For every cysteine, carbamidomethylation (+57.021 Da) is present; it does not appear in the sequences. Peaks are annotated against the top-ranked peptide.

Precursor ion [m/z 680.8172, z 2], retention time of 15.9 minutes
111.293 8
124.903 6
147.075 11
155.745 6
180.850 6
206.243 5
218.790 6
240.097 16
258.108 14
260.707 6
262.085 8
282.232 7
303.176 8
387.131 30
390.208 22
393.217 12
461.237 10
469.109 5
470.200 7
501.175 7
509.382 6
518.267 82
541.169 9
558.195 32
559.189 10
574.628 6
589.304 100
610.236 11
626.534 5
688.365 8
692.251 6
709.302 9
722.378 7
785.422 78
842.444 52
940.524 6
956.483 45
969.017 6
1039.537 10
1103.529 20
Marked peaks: y1 +Q at 147.075 | y2 +R at 303.176 | y3 +S at 390.208 | y5 +GA at 518.267 | y6 +A at 589.304 | y7 +V at 688.365 | y8 +P at 785.422 | y8²⁺ at 393.217 | y9 +G at 842.444 | y10 +N at 956.483 | y11 +M(+15.99) at 1103.529 | b2 +EQ at 258.108 | b2-H2O at 240.097 | b3-H2O at 387.131 | b4-H2O at 501.175 | b5-H2O at 558.195 | b5-NH3 at 559.189 | int. M(+15.99)N at 262.085
Assignment: EQM(+15.99)NGPVAGASRQ
Confidence in the match: confident
Runners-up: none
Modifications: oxidation on M3; Calculated monoisotopic mass: 1359.6201 Da; Mass error: -0.2 ppm; Explained intensity: 79%; Bonds covered: 10 of 12; From protein: Elongation factor 1-delta (EEF1D, P29692); Species: Homo sapiens; Precursor neutral mass: 1359.620 Da; Order not fixed by the main ion series: E1-Q2, G9-A10

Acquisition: Sample: Homo sapiens. How were the ions fragmented? By HCD.